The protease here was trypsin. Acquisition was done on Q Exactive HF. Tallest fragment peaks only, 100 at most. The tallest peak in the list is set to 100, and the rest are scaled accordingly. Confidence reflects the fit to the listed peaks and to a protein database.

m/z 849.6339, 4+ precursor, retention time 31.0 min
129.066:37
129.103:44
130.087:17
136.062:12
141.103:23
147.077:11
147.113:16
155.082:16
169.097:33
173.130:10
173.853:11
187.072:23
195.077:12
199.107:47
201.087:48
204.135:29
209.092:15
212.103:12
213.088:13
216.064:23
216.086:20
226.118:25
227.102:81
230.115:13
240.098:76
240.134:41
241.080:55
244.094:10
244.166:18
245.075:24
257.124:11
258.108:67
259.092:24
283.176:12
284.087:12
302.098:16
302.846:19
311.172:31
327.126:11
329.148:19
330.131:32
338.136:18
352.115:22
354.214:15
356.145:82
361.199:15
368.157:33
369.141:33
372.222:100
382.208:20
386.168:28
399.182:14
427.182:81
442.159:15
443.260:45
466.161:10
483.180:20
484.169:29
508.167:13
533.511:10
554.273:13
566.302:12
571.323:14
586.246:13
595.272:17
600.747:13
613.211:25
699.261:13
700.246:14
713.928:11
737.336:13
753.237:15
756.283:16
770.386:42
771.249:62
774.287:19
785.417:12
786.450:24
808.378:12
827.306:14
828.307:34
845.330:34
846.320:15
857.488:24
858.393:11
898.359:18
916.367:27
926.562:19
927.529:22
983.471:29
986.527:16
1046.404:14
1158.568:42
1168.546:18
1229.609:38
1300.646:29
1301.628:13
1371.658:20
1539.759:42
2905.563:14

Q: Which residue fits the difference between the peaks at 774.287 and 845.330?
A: The two peaks differ by 71.043; this matches alanine (A), residue mass 71.037.

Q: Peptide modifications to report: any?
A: No, none.

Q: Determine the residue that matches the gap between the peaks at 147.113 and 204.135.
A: The peaks are 57.022 apart, matching glycine (G) with residue mass 57.021.

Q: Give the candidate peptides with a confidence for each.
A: QAGEDESGAAEQEQPEEAPAAAAGDEASKQAPAGK [99%]

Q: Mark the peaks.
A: 129.103 [y1-H2O] | 130.087 [y1-NH3] | 147.113 [y1] | 204.135 [y2] | 226.118 [internal PAG] | 240.098 [b3-NH3] | 240.134 [internal APA] | 244.094 [internal AGD] | 257.124 [b3] | 258.108 [internal AGE] | 284.087 [internal GED-H2O] | 302.098 [internal GED] | 311.172 [internal APAA] | 329.148 [internal AEQ] | 330.131 [internal EEA] | 338.136 [internal PEE-H2O] | 354.214 [y4-H2O] | 356.145 [internal PEE] | 368.157 [b4-H2O] | 369.141 [b4-NH3] | 372.222 [y4] | 382.208 [internal PAAAA] | 386.168 [b4] | 427.182 [internal PEEA] | 443.260 [y5] | 483.180 [b5-H2O] | 484.169 [b5-NH3] | 571.323 [y6] | 595.272 [internal PEEAPA] | 613.211 [b6-NH3] | 699.261 [b7-H2O] | 700.246 [b7-NH3] | 756.283 [b8-H2O] | 770.386 [y17++] | 774.287 [b8] | 786.450 [y8] | 827.306 [b9-H2O] | 828.307 [b9-NH3] | 845.330 [b9] | 857.488 [y9] | 898.359 [b10-H2O] | 916.367 [b10] | 983.471 [y21++] | 986.527 [y10] | 1158.568 [y12] | 1229.609 [y13] | 1300.646 [y14] | 1539.759 [y17]

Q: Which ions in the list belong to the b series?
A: b3, b4, b8, b9 and b10.

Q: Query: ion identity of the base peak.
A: That peak, m/z 372.222, is y4: the last 4 residues (PAGK), charge 1+.

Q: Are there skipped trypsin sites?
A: Missed after K29; count 1.

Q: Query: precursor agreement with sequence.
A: Calc. m/z 849.6331, error +0.9 ppm.